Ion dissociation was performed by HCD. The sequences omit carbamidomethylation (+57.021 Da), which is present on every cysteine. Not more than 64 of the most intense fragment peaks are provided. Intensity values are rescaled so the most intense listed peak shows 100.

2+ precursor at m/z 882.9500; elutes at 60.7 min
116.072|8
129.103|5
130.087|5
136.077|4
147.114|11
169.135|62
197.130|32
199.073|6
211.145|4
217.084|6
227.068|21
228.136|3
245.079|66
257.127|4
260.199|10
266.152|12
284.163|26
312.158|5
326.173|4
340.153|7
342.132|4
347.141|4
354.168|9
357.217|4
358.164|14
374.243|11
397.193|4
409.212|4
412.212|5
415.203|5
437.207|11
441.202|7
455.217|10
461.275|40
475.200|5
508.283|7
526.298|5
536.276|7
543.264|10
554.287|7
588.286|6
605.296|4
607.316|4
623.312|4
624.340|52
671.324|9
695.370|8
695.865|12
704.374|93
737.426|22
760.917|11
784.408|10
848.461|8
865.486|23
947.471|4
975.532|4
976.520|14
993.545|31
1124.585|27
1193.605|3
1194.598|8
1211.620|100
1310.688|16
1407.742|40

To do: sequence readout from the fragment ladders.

The precursor at m/z 882.9500 with charge 2+ has a neutral mass of 1763.885 Da.

In the y series, reading runs from the C-terminus and begins at water plus a proton (19.018):
y1 147.114: +128.096 = K
y2 260.199: +113.085 = L/I
y3 374.243: +114.044 = N
y4 461.275: +87.032 = S
y5 624.340: +163.065 = Y
y6 737.426: +113.086 = L/I
y7 865.486: +128.060 = Q
y8 993.545: +128.059 = Q
y9 1124.585: +131.040 = M
y10 1211.620: +87.035 = S
y11 1310.688: +99.068 = V
y12 1407.742: +97.054 = P
Last y -> MH+ (whole peptide): 357.15 = an unresolved gap

We read the b series from the N-terminus, starting from a proton (1.007):
b2 245.079: +244.072 = a mass that would fit D + E, or M(+15.99) + P
b3 358.164: +113.085 = L/I
b4 455.217: +97.053 = P
b5 554.287: +99.070 = V

Result: <244.072>LPVSMQQLYSNLK, incomplete where a mass is shown. Mass does not tell L from I, so L stands for either.

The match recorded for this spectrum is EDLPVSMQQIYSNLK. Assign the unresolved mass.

The gap of 244.072 is ED, calculated 244.070.
Calculated mass 1763.876 Da; observed 1763.885 Da.

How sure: confident
Fragment matches:
129.103,y1-H2O
130.087,y1-NH3
136.077,Y immonium
147.114,y1
169.135,internal-PV-CO
197.130,internal-PV
211.145,internal-LP
217.084,a2
227.068,b2-H2O
228.136,internal-NL
245.079,b2
257.127,internal-QQ
260.199,y2
266.152,internal-PVS-H2O
284.163,internal-PVS
326.173,internal-DLP
340.153,b3-H2O
347.141,internal-SMQ
357.217,y3-NH3
358.164,b3
374.243,y3
415.203,internal-PVSM
437.207,b4-H2O
455.217,b4
461.275,y4
475.200,internal-SMQQ
536.276,b5-H2O
543.264,internal-PVSMQ
554.287,b5
607.316,y5-NH3
623.312,b6-H2O
624.340,y5
671.324,internal-PVSMQQ
695.370,y12-H2O++
695.865,y12-NH3++
704.374,y12++
737.426,y6
760.917,y13++
848.461,y7-NH3
865.486,y7
975.532,y8-H2O
976.520,y8-NH3
993.545,y8
1124.585,y9
1193.605,y10-H2O
1194.598,y10-NH3
1211.620,y10
1310.688,y11
1407.742,y12